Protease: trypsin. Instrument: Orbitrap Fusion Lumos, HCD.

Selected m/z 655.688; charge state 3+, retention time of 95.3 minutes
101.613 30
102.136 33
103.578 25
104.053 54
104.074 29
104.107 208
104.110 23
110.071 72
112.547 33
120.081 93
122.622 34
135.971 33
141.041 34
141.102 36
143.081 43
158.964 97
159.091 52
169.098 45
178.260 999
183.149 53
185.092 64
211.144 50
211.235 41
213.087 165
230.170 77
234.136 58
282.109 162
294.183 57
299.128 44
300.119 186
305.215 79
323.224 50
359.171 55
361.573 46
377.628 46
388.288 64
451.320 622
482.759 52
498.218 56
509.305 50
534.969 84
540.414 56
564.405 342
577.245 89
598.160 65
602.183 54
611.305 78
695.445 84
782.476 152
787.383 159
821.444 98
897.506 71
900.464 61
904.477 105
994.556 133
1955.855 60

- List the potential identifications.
  NPFMSPLLAPDSMLK[TMTpro] [99%]

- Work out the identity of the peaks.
  451.32 (y1); 564.41 (y2); 695.45 (y3); 782.48 (y4); 897.51 (y5); 994.56 (y6); 359.17 (b3); 577.25 (b5); 787.38 (b7); 900.46 (b8); 282.11 (PDS-18 internal); 300.12 (PDS internal); 104.05 (imm. M); 120.08 (imm. F); 305.22 (whole tag)

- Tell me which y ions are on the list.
  y1, y2, y3, y4, y5 and y6.

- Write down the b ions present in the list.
  b3, b5, b7 and b8.

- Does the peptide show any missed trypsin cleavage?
  None.

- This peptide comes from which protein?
  Hormone-sensitive lipase (Lipe, P54310), residues 667 to 681.